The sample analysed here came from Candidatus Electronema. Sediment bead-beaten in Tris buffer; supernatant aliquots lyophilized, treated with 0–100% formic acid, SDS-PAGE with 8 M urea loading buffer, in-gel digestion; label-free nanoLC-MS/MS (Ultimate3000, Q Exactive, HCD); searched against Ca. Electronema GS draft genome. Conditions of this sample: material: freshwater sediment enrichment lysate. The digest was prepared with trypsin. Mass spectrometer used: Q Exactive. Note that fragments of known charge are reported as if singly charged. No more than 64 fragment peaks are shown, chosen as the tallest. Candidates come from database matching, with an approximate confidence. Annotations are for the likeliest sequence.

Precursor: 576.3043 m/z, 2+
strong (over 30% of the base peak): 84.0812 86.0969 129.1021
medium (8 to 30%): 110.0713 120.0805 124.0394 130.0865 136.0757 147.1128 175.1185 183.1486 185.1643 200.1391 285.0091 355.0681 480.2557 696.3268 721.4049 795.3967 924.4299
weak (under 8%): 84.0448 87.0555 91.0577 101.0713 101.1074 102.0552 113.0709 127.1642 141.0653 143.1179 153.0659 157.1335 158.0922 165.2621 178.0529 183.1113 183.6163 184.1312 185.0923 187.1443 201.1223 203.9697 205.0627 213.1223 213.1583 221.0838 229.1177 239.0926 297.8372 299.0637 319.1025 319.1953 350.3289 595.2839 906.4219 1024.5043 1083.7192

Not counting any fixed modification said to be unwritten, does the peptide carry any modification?
No, none to report.

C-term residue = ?
R (arginine).

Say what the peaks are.
84.0448 [Imm-E-H2O]; 84.0812 [Imm-K-NH3]; 101.1074 [a1]; 102.0552 [Imm-E]; 120.0805 [Imm-F]; 158.0922 [y1-NH3]; 175.1185 [y1]; 480.2557 [y4]; 595.2839 [y5]; 696.3268 [y6]; 795.3967 [y7]; 906.4219 [y8-H2O]; 924.4299 [y8]

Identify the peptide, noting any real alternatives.
KVEVTDASFR
Match confidence: very strong

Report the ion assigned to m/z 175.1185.
The m/z 175.1185 peak is y1, meaning the last residue (R), charge 1+.